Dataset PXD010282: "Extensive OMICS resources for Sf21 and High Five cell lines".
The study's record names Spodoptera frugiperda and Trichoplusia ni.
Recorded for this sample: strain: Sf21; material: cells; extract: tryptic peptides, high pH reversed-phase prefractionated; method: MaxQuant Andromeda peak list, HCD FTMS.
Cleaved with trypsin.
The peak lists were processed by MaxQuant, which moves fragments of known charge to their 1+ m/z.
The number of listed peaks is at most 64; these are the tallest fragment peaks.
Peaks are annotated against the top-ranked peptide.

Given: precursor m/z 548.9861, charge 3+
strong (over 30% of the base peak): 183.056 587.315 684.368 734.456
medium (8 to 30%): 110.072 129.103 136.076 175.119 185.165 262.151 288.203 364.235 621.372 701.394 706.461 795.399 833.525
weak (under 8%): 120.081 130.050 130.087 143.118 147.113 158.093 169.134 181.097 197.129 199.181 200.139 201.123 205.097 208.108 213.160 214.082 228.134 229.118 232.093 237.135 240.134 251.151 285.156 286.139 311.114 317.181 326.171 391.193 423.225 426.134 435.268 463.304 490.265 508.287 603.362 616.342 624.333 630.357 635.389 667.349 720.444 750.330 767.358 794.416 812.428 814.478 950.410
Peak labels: 175.119 = y1 +R; 262.151 = y2 +S; 391.193 = y3 +E; 490.265 = y4 +V; 587.315 = y5 +P; 684.368 = y6 +P; 812.428 = y7 +Q; 364.235 = b3 +ILH; 463.304 = b4 +V; 621.372 = b6 +TG; 734.456 = b7 +L; 833.525 = b8 +V; 158.093 = y1-NH3; 285.156 = y5-H2O^2+; 794.416 = y7-H2O; 795.399 = y7-NH3; 603.362 = b6-H2O; 199.181 = a2; 706.461 = a7; 169.134 = int(PV-CO); 185.165 = int(LV-CO); 197.129 = int(PV); 200.139 = int(VQ-CO); 201.123 = int(VT); 213.160 = int(LV); 228.134 = int(VQ); 229.118 = int(VE); 237.135 = int(HV); 251.151 = int(LH); 326.171 = int(PVE); 423.225 = int(PPVE); 110.072 = imm. H
Best candidate: ILHVTGLVQPPVESR (99%)
Calculated mass: 1643.9359 Da | Precursor mass error: +0.4 ppm | Share of listed intensity explained: 68% | Bond coverage: 11 of 14 | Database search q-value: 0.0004 | Organism: Spodoptera frugiperda